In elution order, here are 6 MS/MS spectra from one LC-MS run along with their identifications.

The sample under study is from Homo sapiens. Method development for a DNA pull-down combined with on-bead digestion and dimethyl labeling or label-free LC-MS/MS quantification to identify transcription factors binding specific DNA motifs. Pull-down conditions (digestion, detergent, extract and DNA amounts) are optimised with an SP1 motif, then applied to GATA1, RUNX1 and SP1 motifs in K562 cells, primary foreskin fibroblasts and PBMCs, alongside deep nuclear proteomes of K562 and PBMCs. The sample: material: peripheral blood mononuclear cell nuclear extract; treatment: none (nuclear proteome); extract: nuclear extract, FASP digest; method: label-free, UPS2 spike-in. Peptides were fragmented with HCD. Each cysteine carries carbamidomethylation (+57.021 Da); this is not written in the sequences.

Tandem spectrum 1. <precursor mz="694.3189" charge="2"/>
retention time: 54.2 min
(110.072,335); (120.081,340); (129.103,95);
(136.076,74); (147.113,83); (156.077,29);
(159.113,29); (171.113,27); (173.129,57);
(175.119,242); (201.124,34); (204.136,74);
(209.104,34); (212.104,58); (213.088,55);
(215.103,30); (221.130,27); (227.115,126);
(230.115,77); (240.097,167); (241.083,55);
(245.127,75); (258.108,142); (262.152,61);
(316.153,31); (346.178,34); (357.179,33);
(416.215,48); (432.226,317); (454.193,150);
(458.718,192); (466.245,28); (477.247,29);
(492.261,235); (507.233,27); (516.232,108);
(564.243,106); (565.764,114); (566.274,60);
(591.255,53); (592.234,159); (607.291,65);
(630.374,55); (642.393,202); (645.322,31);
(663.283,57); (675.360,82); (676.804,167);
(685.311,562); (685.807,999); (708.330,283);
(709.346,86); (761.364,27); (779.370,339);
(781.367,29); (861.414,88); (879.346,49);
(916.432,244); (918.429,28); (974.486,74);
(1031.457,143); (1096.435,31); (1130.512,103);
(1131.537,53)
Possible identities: {"QEVDHATDMVSR": "near certain"}
Chemical formula: C55H90N18O22S; Source protein: Ras GTPase-activating-like protein IQGAP2 (IQGAP2, Q13576)
Peak annotations:
(110.072,335) [imm(H)]; (120.081,340) [?]; (129.103,95) [?];
(136.076,74) [?]; (147.113,83) [?]; (156.077,29) [?];
(159.113,29) [?]; (171.113,27) [?]; (173.129,57) [?];
(175.119,242) [y1]; (201.124,34) [?]; (204.136,74) [?];
(209.104,34) [int. HA]; (212.104,58) [?]; (213.088,55) [?];
(215.103,30) [int. VD]; (221.130,27) [?]; (227.115,126) [?];
(230.115,77) [a2]; (240.097,167) [b2-H2O]; (241.083,55) [b2-NH3];
(245.127,75) [y2-NH3]; (258.108,142) [b2]; (262.152,61) [y2];
(316.153,31) [?]; (346.178,34) [?]; (357.179,33) [b3];
(416.215,48) [?]; (432.226,317) [?]; (454.193,150) [b4-H2O];
(458.718,192) [y8++]; (466.245,28) [?]; (477.247,29) [?];
(492.261,235) [y4]; (507.233,27) [y9-H2O++]; (516.232,108) [y9++];
(564.243,106) [?]; (565.764,114) [y10++]; (566.274,60) [?];
(591.255,53) [b5-H2O]; (592.234,159) [b5-NH3]; (607.291,65) [y5];
(630.374,55) [?]; (642.393,202) [?]; (645.322,31) [?];
(663.283,57) [b6-NH3]; (675.360,82) [?]; (676.804,167) [?];
(685.311,562) [parent-H2O++]; (685.807,999) [parent-NH3++]; (708.330,283) [y6];
(709.346,86) [?]; (761.364,27) [y7-H2O]; (779.370,339) [y7];
(781.367,29) [?]; (861.414,88) [?]; (879.346,49) [b8-NH3];
(916.432,244) [y8]; (918.429,28) [?]; (974.486,74) [?];
(1031.457,143) [y9]; (1096.435,31) [?]; (1130.512,103) [y10];
(1131.537,53) [?]

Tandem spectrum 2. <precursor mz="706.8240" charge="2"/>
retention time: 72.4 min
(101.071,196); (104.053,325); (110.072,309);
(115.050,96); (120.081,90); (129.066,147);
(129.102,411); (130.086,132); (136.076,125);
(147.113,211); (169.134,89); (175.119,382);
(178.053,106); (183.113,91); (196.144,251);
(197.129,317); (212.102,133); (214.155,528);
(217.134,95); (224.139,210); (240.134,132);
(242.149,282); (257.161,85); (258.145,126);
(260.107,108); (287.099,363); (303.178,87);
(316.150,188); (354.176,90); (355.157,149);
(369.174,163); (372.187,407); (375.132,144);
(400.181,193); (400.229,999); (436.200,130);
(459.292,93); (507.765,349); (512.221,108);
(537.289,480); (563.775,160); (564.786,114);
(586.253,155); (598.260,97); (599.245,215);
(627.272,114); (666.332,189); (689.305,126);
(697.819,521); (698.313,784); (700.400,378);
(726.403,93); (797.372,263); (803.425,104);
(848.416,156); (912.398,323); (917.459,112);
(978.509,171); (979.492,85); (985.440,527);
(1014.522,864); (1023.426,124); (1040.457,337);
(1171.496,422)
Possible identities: {"QLMQDMEHPQR": "near certain"}
Chemical formula: C57H93N19O19S2; Source protein: Zyxin (ZYX, Q15942)
Peak annotations:
(101.071,196) [a1]; (104.053,325) [imm(M)]; (110.072,309) [imm(H)];
(115.050,96) [?]; (120.081,90) [?]; (129.066,147) [?];
(129.102,411) [?]; (130.086,132) [?]; (136.076,125) [?];
(147.113,211) [?]; (169.134,89) [?]; (175.119,382) [y1];
(178.053,106) [?]; (183.113,91) [?]; (196.144,251) [?];
(197.129,317) [?]; (212.102,133) [?]; (214.155,528) [a2];
(217.134,95) [?]; (224.139,210) [b2-H2O]; (240.134,132) [?];
(242.149,282) [b2]; (257.161,85) [?]; (258.145,126) [?];
(260.107,108) [int. MQ]; (287.099,363) [?]; (303.178,87) [y2];
(316.150,188) [?]; (354.176,90) [?]; (355.157,149) [?];
(369.174,163) [?]; (372.187,407) [?]; (375.132,144) [int. MQD];
(400.181,193) [?]; (400.229,999) [y3]; (436.200,130) [?];
(459.292,93) [?]; (507.765,349) [?]; (512.221,108) [y8-NH3++];
(537.289,480) [y4]; (563.775,160) [?]; (564.786,114) [?];
(586.253,155) [y9++]; (598.260,97) [b5-H2O]; (599.245,215) [b5-NH3];
(627.272,114) [?]; (666.332,189) [y5]; (689.305,126) [?];
(697.819,521) [parent-H2O++]; (698.313,784) [parent-NH3++]; (700.400,378) [?];
(726.403,93) [?]; (797.372,263) [y6]; (803.425,104) [?];
(848.416,156) [?]; (912.398,323) [y7]; (917.459,112) [?];
(978.509,171) [?]; (979.492,85) [?]; (985.440,527) [?];
(1014.522,864) [?]; (1023.426,124) [y8-NH3]; (1040.457,337) [y8];
(1171.496,422) [y9]

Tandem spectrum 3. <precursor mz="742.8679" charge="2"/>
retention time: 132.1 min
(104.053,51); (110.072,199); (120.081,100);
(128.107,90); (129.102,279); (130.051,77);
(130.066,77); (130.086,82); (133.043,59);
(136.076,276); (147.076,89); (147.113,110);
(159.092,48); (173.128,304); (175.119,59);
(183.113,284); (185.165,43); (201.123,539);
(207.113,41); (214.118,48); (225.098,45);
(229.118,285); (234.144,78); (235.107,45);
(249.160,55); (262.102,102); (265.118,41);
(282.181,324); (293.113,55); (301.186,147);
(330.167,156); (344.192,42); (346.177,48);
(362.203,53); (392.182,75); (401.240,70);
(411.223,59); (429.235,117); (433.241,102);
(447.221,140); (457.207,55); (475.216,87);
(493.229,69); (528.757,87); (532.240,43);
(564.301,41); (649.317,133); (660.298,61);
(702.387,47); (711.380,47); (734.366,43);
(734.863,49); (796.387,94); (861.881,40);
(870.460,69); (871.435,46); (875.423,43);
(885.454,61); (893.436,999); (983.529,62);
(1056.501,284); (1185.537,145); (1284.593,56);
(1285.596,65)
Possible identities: {"VTVEYPFSEAQSK": "near certain"}
Chemical formula: C67H101N15O23; Source protein: von Willebrand factor (VWF, P04275)
Peak annotations:
(104.053,51) [?]; (110.072,199) [?]; (120.081,100) [imm(F)];
(128.107,90) [?]; (129.102,279) [y1-H2O]; (130.051,77) [?];
(130.066,77) [?]; (130.086,82) [y1-NH3]; (133.043,59) [?];
(136.076,276) [imm(Y)]; (147.076,89) [?]; (147.113,110) [y1];
(159.092,48) [?]; (173.128,304) [a2]; (175.119,59) [?];
(183.113,284) [b2-H2O]; (185.165,43) [?]; (201.123,539) [b2];
(207.113,41) [int. FS-CO]; (214.118,48) [?]; (225.098,45) [?];
(229.118,285) [int. VE]; (234.144,78) [y2]; (235.107,45) [int. FS];
(249.160,55) [?]; (262.102,102) [?]; (265.118,41) [int. EY-CO];
(282.181,324) [b3-H2O]; (293.113,55) [int. EY]; (301.186,147) [?];
(330.167,156) [int. TVE]; (344.192,42) [y3-H2O]; (346.177,48) [?];
(362.203,53) [y3]; (392.182,75) [int. VEY]; (401.240,70) [a4];
(411.223,59) [b4-H2O]; (429.235,117) [b4]; (433.241,102) [y4];
(447.221,140) [y8++]; (457.207,55) [?]; (475.216,87) [?];
(493.229,69) [int. TVEY]; (528.757,87) [y9++]; (532.240,43) [int. PFSEA];
(564.301,41) [?]; (649.317,133) [y6]; (660.298,61) [int. PFSEAQ];
(702.387,47) [?]; (711.380,47) [?]; (734.366,43) [?];
(734.863,49) [?]; (796.387,94) [y7]; (861.881,40) [?];
(870.460,69) [?]; (871.435,46) [?]; (875.423,43) [y8-H2O];
(885.454,61) [?]; (893.436,999) [y8]; (983.529,62) [?];
(1056.501,284) [y9]; (1185.537,145) [y10]; (1284.593,56) [?];
(1285.596,65) [?]

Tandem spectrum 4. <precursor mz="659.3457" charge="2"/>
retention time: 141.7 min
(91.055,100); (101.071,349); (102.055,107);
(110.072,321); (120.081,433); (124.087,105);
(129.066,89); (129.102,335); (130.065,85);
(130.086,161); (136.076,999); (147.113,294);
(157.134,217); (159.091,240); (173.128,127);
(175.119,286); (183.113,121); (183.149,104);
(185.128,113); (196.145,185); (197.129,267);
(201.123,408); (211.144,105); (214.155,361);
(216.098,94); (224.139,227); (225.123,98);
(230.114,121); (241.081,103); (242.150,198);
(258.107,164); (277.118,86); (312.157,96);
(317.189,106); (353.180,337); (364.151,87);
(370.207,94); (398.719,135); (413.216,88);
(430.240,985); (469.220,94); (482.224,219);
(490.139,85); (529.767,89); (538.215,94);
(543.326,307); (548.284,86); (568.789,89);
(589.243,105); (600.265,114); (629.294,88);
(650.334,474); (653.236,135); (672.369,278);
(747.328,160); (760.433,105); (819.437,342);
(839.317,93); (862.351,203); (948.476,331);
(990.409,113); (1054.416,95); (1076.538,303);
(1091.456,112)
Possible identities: {"QLQEFEIPTGR": "near certain"}
Chemical formula: C58H92N16O19; Source protein: ABI gene family member 3 (ABI3, Q9P2A4)
Peak annotations:
(91.055,100) [?]; (101.071,349) [a1]; (102.055,107) [imm(E)];
(110.072,321) [?]; (120.081,433) [imm(F)]; (124.087,105) [?];
(129.066,89) [?]; (129.102,335) [?]; (130.065,85) [?];
(130.086,161) [?]; (136.076,999) [?]; (147.113,294) [?];
(157.134,217) [?]; (159.091,240) [?]; (173.128,127) [?];
(175.119,286) [y1]; (183.113,121) [?]; (183.149,104) [int. IP-CO];
(185.128,113) [?]; (196.145,185) [?]; (197.129,267) [?];
(201.123,408) [?]; (211.144,105) [int. IP]; (214.155,361) [a2];
(216.098,94) [?]; (224.139,227) [b2-H2O]; (225.123,98) [b2-NH3];
(230.114,121) [int. QE-CO]; (241.081,103) [?]; (242.150,198) [b2];
(258.107,164) [int. QE]; (277.118,86) [int. EF]; (312.157,96) [?];
(317.189,106) [?]; (353.180,337) [b3-NH3]; (364.151,87) [?];
(370.207,94) [b3]; (398.719,135) [?]; (413.216,88) [y4-NH3];
(430.240,985) [y4]; (469.220,94) [?]; (482.224,219) [b4-NH3];
(490.139,85) [?]; (529.767,89) [y9-H2O++]; (538.215,94) [?];
(543.326,307) [y5]; (548.284,86) [?]; (568.789,89) [?];
(589.243,105) [?]; (600.265,114) [?]; (629.294,88) [b5-NH3];
(650.334,474) [parent-H2O++]; (653.236,135) [?]; (672.369,278) [y6];
(747.328,160) [?]; (760.433,105) [?]; (819.437,342) [y7];
(839.317,93) [?]; (862.351,203) [?]; (948.476,331) [y8];
(990.409,113) [?]; (1054.416,95) [?]; (1076.538,303) [y9];
(1091.456,112) [?]

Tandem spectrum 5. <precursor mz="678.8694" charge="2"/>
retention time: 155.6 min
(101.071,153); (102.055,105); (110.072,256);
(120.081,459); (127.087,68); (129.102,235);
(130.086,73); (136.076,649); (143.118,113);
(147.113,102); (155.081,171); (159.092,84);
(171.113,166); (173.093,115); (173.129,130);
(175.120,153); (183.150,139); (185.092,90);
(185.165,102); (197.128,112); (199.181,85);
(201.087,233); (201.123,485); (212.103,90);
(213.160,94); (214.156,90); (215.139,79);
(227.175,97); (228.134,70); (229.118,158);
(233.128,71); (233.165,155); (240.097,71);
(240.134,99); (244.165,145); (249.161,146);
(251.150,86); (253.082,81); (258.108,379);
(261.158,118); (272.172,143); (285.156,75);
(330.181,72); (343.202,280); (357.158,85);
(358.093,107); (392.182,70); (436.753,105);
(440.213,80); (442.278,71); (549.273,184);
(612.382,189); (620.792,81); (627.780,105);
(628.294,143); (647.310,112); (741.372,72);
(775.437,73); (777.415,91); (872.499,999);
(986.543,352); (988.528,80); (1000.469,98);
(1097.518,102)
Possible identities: {"AEGLNPYGLVAPR": "near certain"}
Chemical formula: C61H97N17O18; Source protein: Fermitin family homolog 3 (FERMT3, Q86UX7)
Peak annotations:
(101.071,153) [?]; (102.055,105) [imm(E)]; (110.072,256) [?];
(120.081,459) [?]; (127.087,68) [?]; (129.102,235) [?];
(130.086,73) [?]; (136.076,649) [imm(Y)]; (143.118,113) [?];
(147.113,102) [?]; (155.081,171) [?]; (159.092,84) [?];
(171.113,166) [?]; (173.093,115) [a2]; (173.129,130) [?];
(175.120,153) [y1]; (183.150,139) [?]; (185.092,90) [?];
(185.165,102) [?]; (197.128,112) [?]; (199.181,85) [?];
(201.087,233) [b2]; (201.123,485) [?]; (212.103,90) [?];
(213.160,94) [?]; (214.156,90) [?]; (215.139,79) [?];
(227.175,97) [?]; (228.134,70) [?]; (229.118,158) [?];
(233.128,71) [?]; (233.165,155) [?]; (240.097,71) [b3-H2O];
(240.134,99) [?]; (244.165,145) [?]; (249.161,146) [?];
(251.150,86) [?]; (253.082,81) [?]; (258.108,379) [b3];
(261.158,118) [?]; (272.172,143) [y2]; (285.156,75) [int. GLN];
(330.181,72) [?]; (343.202,280) [?]; (357.158,85) [?];
(358.093,107) [?]; (392.182,70) [?]; (436.753,105) [y8++];
(440.213,80) [?]; (442.278,71) [y4]; (549.273,184) [?];
(612.382,189) [y6]; (620.792,81) [?]; (627.780,105) [?];
(628.294,143) [?]; (647.310,112) [?]; (741.372,72) [?];
(775.437,73) [?]; (777.415,91) [?]; (872.499,999) [y8];
(986.543,352) [y9]; (988.528,80) [?]; (1000.469,98) [?];
(1097.518,102) [?]

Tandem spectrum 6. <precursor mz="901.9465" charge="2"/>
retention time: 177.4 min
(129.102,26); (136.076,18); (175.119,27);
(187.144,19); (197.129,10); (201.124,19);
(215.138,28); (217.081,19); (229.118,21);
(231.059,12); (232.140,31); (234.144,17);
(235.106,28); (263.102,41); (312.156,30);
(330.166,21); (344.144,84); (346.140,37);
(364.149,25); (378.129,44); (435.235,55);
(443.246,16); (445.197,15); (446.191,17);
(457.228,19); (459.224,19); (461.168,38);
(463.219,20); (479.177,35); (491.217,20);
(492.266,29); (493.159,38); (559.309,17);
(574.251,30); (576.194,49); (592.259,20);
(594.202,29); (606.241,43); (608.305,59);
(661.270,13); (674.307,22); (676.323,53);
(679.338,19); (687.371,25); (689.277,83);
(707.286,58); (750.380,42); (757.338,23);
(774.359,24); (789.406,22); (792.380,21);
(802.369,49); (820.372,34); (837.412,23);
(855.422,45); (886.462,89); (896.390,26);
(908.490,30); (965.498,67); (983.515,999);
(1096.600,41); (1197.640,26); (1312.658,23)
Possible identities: {"LDDFDTLPPLGQDAASK": "near certain"}
Chemical formula: C79H123N19O29; Source protein: Talin-1 (TLN1, Q9Y490)
Peak annotations:
(129.102,26) [y1-H2O]; (136.076,18) [?]; (175.119,27) [?];
(187.144,19) [int. TL-CO]; (197.129,10) [int. TL-H2O]; (201.124,19) [a2];
(215.138,28) [int. TL]; (217.081,19) [int. DT]; (229.118,21) [b2];
(231.059,12) [int. DD]; (232.140,31) [?]; (234.144,17) [y2];
(235.106,28) [int. DF-CO]; (263.102,41) [int. DF]; (312.156,30) [int. DTL-H2O];
(330.166,21) [int. DTL]; (344.144,84) [b3]; (346.140,37) [int. FDT-H2O];
(364.149,25) [int. FDT]; (378.129,44) [int. DDF]; (435.235,55) [?];
(443.246,16) [?]; (445.197,15) [?]; (446.191,17) [?];
(457.228,19) [?]; (459.224,19) [?]; (461.168,38) [?];
(463.219,20) [a4]; (479.177,35) [int. DFDT]; (491.217,20) [b4];
(492.266,29) [y10++]; (493.159,38) [int. DDFD]; (559.309,17) [?];
(574.251,30) [?]; (576.194,49) [?]; (592.259,20) [?];
(594.202,29) [?]; (606.241,43) [b5]; (608.305,59) [int. PPLGQD];
(661.270,13) [?]; (674.307,22) [?]; (676.323,53) [y7];
(679.338,19) [?]; (687.371,25) [?]; (689.277,83) [b6-H2O];
(707.286,58) [b6]; (750.380,42) [?]; (757.338,23) [?];
(774.359,24) [?]; (789.406,22) [y8]; (792.380,21) [a7];
(802.369,49) [b7-H2O]; (820.372,34) [b7]; (837.412,23) [?];
(855.422,45) [?]; (886.462,89) [y9]; (896.390,26) [?];
(908.490,30) [?]; (965.498,67) [y10-H2O]; (983.515,999) [y10];
(1096.600,41) [y11]; (1197.640,26) [y12]; (1312.658,23) [?]